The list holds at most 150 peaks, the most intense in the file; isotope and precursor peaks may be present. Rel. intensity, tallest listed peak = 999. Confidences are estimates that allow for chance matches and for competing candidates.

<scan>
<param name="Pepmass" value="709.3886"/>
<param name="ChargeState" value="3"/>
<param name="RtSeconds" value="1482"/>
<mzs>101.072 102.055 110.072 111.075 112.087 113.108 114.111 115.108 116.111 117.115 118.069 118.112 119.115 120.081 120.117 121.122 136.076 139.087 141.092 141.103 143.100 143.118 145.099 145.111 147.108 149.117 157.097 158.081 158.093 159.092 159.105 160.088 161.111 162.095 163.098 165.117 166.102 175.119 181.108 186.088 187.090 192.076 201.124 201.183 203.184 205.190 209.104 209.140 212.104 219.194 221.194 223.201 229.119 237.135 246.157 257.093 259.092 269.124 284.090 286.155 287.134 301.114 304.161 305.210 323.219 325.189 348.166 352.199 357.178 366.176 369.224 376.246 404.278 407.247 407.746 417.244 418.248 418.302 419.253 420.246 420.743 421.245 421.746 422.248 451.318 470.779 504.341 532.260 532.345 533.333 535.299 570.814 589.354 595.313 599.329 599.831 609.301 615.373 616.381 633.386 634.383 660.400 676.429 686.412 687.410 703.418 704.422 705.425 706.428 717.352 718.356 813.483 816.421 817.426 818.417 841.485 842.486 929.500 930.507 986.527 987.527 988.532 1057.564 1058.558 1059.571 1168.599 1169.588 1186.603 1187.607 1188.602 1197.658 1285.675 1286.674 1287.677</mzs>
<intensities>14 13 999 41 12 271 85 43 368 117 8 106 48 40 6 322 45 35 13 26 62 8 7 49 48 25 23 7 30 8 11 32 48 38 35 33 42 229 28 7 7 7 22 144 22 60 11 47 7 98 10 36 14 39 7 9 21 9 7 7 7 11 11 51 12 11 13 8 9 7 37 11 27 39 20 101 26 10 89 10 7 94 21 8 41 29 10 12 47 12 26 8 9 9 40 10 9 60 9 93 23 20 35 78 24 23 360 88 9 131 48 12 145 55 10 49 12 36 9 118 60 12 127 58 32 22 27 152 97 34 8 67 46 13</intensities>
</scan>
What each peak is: 175.119: y1 | 304.161: y2 | 417.244: y3 | 717.352: y6 | 816.421: y7 | 929.500: y8 | 986.527: y9 | 1057.564: y10 | 1186.603: y11 | 1285.675: y12 | 419.253: b1 | 532.345: b2 | 633.386: b3 | 704.422: b4 | 841.485: b5 | 421.245: b5²⁺ | 470.779: b6²⁺ | 535.299: b7²⁺ | 570.814: b8²⁺ | 1197.658: b9 | 599.329: b9²⁺ | 158.093: y1-NH3 | 287.134: y2-NH3 | 1168.599: y11-H2O | 1169.588: y11-NH3 | 615.373: b3-H2O | 686.412: b4-H2O | 504.341: a2 | 676.429: a4 | 813.483: a5 | 157.097: internal-VG | 181.108: internal-AH-CO | 186.088: internal-GQ | 201.124: internal-VE-CO | 209.104: internal-AH | 209.140: internal-HV-CO | 229.119: internal-VE | 237.135: internal-HV | 301.114: internal-GQD | 348.166: internal-HVE-H2O | 357.178: internal-QDL | 366.176: internal-HVE | 101.072: Imm-Q | 102.055: Imm-E | 110.072: Imm-H | 112.087: Imm-R-NH3 | 305.210: cleaved tag | 113.108: reporter ion | 114.111: reporter ion | 115.108: reporter ion | 116.111: reporter ion | 117.115: reporter ion | 118.112: reporter ion | 119.115: reporter ion | 120.117: reporter ion | 121.122: reporter ion | 111.075: Imm-H M+1 | 418.248: y3 M+1 | 421.746: b5²⁺ M+1 | 422.248: b5²⁺ M+2 | 599.831: b9²⁺ M+1 | 616.381: b3-H2O M+1 | 634.383: b3 M+1 | 687.410: b4-H2O M+1 | 705.425: b4 M+1 | 706.428: b4 M+2 | 718.356: y6 M+1 | 817.426: y7 M+1 | 842.486: b5 M+1 | 930.507: y8 M+1 | 987.527: y9 M+1 | 988.532: y9 M+2 | 1058.558: y10 M+1 | 1187.607: y11 M+1 | 1188.602: y11 M+2 | 1286.674: y12 M+1 | 1287.677: y12 M+2
Suggested sequence: [iTRAQ8plex]-NLTAHVEAGIVGQDLER
P(correct): 0.99
Mods: an iTRAQ 8-plex tag on the N-terminus; Molecular formula: C84[13C]7H152N27[15N]O30; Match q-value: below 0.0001; Protein: Alkylglycerone-phosphate synthase (A0A3Q1EEM6); Residues: 249-265; Taxon: Acanthochromis polyacanthus; Order not shown by the fragments: G12-D14

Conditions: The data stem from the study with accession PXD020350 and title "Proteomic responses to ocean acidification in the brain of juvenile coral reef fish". The sample is from Acanthochromis polyacanthus. The sample: material: whole brain; time: juvenile, 5 weeks old; extract: protein, tryptic peptides, SCX fractionated; mixed channels: control and elevated CO2 (short-term, long-term, inter-generational) for sensitive and tolerant parental phenotypes. Digestion enzyme: trypsin. The data come from Q Exactive HF.